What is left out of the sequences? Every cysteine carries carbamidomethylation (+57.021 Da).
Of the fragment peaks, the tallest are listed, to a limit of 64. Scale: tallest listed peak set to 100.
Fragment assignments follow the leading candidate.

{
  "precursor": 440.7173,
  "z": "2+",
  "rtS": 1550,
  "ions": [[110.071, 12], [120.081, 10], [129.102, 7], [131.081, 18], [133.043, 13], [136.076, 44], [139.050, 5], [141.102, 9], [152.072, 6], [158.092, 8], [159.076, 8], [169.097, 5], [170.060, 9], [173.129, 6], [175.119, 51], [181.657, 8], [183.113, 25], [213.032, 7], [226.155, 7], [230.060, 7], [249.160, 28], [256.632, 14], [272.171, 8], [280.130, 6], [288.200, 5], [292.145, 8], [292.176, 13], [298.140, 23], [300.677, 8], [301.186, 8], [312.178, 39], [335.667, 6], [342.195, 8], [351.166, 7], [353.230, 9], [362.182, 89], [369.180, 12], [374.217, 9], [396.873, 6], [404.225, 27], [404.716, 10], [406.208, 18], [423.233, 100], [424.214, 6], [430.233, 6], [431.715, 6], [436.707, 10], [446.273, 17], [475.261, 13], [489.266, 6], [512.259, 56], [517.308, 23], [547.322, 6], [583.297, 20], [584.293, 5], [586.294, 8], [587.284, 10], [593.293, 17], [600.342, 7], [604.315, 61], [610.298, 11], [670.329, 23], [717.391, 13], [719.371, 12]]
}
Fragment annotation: 110.071 -> immonium H, 158.092 -> y_1-NH3, 175.119 -> y_1, 183.113 -> a_2, 256.632 -> y_4++, 280.130 -> b_3-H2O, 298.140 -> b_3, 312.178 -> y_2, 335.667 -> y_6++, 351.166 -> b_4-H2O, 369.180 -> b_4, 431.715 -> prec-H2O++, 512.259 -> y_4, 583.297 -> y_5, 670.329 -> y_6
Possible peptides:
1. (pyro)-QVSAAEHR, 0.99
Mods: cyclisation to pyroglutamate on the N-terminus
Elemental formula: C36H57N13O13
Monoisotopic mass: 879.4199 Da
Precursor mass error: +0.2 ppm
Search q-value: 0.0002
Organism: Mycobacterium tuberculosis
Residues whose order the peaks leave open: Q1-V2, A5-E6

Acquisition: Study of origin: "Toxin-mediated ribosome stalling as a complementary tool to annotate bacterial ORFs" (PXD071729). The specimen is from Mycobacterium tuberculosis H37Rv. Digestion enzyme: trypsin. Mass spectrometer used: Orbitrap Eclipse.